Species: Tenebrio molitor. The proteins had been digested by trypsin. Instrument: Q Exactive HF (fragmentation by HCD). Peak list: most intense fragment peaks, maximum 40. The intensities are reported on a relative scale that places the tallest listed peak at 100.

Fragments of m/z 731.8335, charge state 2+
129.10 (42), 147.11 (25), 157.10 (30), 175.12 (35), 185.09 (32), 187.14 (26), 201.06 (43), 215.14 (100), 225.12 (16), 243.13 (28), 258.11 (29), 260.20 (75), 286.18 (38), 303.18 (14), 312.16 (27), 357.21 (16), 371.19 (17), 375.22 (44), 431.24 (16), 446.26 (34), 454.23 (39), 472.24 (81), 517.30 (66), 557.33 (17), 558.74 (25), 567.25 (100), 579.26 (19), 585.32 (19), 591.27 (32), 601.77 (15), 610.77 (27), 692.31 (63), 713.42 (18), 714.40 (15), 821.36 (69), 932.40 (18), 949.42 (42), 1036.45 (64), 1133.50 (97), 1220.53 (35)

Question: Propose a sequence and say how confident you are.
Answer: ELSPSQETC[Carbamidomethyl]QQR
Estimated probability: 99%

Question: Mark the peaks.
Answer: 157.10 = SP-CO internal, 175.12 = y(1), 185.09 = SP internal, 215.14 = a(2), 225.12 = b(2)-H2O, 243.13 = b(2), 258.11 = QE internal, 303.18 = y(2), 312.16 = b(3)-H2O, 431.24 = y(3), 558.74 = y(9)-NH3(2+), 591.27 = y(4), 601.77 = y(10)-H2O(2+), 610.77 = y(10)(2+), 692.31 = y(5), 821.36 = y(6), 949.42 = y(7), 1036.45 = y(8), 1133.50 = y(9), 1220.53 = y(10)